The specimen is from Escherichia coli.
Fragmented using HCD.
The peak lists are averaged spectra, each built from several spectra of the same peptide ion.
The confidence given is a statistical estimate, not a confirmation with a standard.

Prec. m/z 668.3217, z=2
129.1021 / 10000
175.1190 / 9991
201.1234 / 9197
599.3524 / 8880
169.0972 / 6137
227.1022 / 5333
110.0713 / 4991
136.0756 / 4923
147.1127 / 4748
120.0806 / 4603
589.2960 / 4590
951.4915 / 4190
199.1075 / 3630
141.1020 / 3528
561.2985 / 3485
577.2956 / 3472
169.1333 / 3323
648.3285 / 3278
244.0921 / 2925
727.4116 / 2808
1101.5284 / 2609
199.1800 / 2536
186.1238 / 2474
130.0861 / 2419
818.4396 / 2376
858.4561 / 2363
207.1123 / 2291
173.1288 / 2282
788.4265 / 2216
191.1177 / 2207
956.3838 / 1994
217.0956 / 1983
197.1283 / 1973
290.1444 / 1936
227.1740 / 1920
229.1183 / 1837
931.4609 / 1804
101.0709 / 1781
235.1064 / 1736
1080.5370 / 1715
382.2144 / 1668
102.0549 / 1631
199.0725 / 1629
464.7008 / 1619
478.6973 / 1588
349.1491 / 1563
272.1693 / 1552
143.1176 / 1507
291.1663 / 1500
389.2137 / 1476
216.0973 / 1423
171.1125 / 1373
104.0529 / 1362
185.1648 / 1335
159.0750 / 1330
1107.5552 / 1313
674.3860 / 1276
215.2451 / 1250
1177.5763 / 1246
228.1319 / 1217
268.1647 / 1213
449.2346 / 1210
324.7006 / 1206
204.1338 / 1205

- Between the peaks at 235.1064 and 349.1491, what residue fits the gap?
  The step is 114.0427; asparagine (N) has residue mass 114.0429 and matches it.

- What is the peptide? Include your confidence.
  * AF(ox)NEMQPIVDR	99%

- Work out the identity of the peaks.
  y1 (175.1190), y2 (290.1444), y3 (389.2137), y5 (599.3524), y6 (727.4116), y7 (858.4561), y9 (1101.5284), b2 (235.1064), b3 (349.1491), y5-H2O 2+ (291.1663), b2-H2O (217.0956), a2 (207.1123), imm(Q) (101.0709), imm(E) (102.0549), imm(M) (104.0529), imm(F) (120.0806)